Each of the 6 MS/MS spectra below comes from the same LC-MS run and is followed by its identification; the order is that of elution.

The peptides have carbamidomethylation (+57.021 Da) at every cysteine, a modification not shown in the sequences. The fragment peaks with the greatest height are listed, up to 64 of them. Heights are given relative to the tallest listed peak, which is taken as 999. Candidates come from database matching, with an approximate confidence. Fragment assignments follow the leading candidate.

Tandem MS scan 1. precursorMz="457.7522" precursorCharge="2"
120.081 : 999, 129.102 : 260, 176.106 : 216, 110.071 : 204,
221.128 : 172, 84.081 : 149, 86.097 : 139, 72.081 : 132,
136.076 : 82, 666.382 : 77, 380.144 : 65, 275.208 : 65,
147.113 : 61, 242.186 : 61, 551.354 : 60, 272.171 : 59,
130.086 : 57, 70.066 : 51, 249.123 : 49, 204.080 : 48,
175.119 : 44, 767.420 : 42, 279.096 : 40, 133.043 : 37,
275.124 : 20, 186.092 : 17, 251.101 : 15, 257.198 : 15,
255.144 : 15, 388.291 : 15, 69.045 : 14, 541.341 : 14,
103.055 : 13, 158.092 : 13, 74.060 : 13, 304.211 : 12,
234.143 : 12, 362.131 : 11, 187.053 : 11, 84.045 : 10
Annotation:
- imm. T, 74.060
- imm. K-NH3, 84.081
- imm. L/I, 86.097
- imm. F, 120.081
- y1-H2O, 129.102
- y1-NH3, 130.086
- imm. Y, 136.076
- y1, 147.113
- a2, 221.128
- LK internal, 242.186
- b2, 249.123
- DY-CO internal, 251.101
- y2-H2O, 257.198
- y2, 275.208
- DY internal, 279.096
- TDY-H2O internal, 362.131
- TDY internal, 380.144
- y3, 388.291
- y4, 551.354
- y5, 666.382
Call: FTDYLKK (99%)
PTMs: none | Chemical formula: C44H67N9O12 | Matched intensity: 71% | Backbone bonds with an ion: 5 of 6

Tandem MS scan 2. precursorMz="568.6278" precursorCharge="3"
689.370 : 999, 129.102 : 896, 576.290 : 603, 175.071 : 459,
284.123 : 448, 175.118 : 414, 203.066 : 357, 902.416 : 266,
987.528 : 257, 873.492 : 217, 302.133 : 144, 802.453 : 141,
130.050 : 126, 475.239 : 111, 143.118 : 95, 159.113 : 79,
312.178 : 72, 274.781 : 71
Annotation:
- a2, 175.071
- y1, 175.118
- b2, 203.066
- b3-H2O, 284.123
- b3, 302.133
- y2, 312.178
- y3, 475.239
- y4, 576.290
- y5, 689.370
- y6, 802.453
- y7, 873.492
- b9, 902.416
- y8, 987.528
Call: DSVADTKNAILTYHR (99%)
PTMs: none | Chemical formula: C73H118N22O25 | Matched intensity: 78% | Backbone bonds with an ion: 10 of 14

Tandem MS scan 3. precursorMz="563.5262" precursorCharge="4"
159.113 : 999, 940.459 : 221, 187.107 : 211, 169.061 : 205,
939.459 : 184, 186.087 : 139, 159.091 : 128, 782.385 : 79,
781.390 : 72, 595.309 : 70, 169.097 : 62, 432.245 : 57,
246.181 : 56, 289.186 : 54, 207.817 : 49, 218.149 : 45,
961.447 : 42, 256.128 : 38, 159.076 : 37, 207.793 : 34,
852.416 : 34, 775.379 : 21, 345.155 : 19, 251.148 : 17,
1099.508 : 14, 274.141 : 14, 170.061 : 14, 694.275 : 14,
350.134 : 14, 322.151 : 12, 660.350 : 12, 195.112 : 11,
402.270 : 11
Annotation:
- imm. W, 159.091
- b2-NH3, 169.061
- b2, 186.087
- y2, 218.149
- PAS internal, 256.128
- y3, 289.186
- y4, 402.270
- y6, 660.350
- y7, 775.379
- y8, 961.447
Call: GQPPASNMKELHWDEEIAAK (90%)
PTMs: none | Chemical formula: C98H151N27O32S | Matched intensity: 23% | Backbone bonds with an ion: 7 of 19
Likely interfering peptide: SVSAWYGEVK/2 at m/z 563.28, with b2 187.107, y2 246.181, b3 274.141, y4 432.245, y5 595.309, y6 781.390, y7 852.416, y8 939.459

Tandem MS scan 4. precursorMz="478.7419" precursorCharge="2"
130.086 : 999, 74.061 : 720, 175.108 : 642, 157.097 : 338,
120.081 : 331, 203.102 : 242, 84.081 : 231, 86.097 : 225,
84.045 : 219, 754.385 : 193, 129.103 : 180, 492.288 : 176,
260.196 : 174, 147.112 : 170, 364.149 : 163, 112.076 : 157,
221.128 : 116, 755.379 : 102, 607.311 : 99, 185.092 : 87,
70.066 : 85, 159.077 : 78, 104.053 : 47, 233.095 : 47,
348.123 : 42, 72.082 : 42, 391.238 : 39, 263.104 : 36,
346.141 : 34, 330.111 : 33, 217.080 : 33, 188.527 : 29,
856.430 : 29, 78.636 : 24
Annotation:
- a1, 74.061
- imm. K-NH3, 84.081
- imm. L/I, 86.097
- imm. M, 104.053
- imm. F, 120.081
- y1-H2O, 129.103
- y1-NH3, 130.086
- y1, 147.112
- a2, 175.108
- b2-H2O, 185.092
- b2, 203.102
- DT internal, 217.080
- TM internal, 233.095
- y2, 260.196
- FD internal, 263.104
- DTM-H2O internal, 330.111
- TFD-H2O internal, 346.141
- DTM internal, 348.123
- TFD internal, 364.149
- y3, 391.238
- y4, 492.288
- y5, 607.311
- y6, 754.385
Call: TTFDTMLK (99%)
PTMs: none | Chemical formula: C42H69N9O14S | Matched intensity: 80% | Backbone bonds with an ion: 6 of 7

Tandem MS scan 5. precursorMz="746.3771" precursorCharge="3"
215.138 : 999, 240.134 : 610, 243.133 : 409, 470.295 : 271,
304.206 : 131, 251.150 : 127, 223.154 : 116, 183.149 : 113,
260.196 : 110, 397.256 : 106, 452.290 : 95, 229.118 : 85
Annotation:
- a2, 215.138
- HI-CO internal, 223.154
- VE internal, 229.118
- b2, 243.133
- HI internal, 251.150
- y2, 260.196
- y3, 397.256
- b4-H2O, 452.290
- b4, 470.295
Call: IEKVEILRDFYCNCHIK (90%)
PTMs: only the fixed ones | Chemical formula: C99H157N27O28S2 | Matched intensity: 73% | Backbone bonds with an ion: 4 of 16

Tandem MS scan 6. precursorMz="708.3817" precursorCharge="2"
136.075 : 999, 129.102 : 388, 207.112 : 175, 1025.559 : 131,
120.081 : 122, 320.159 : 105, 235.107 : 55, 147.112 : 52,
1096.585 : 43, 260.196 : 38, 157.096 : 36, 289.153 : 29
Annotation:
- imm. F, 120.081
- a2, 129.102
- imm. Y, 136.075
- y1, 147.112
- b2, 157.096
- YA-CO internal, 207.112
- YA internal, 235.107
- y2, 260.196
- b3, 320.159
- y9, 1025.559
- y10, 1096.585
Call: GVYAGDFYGLLIK (90%)
PTMs: none | Chemical formula: C69H102N14O18 | Matched intensity: 99% | Backbone bonds with an ion: 5 of 12

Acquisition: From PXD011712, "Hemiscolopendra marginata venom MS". Sample organism: Hemiscolopendra marginata. Sample details: material: whole venom; treatment: spiked with E. coli protein standards. Proteolysis: trypsin. For these measurements the instrument was Q Exactive.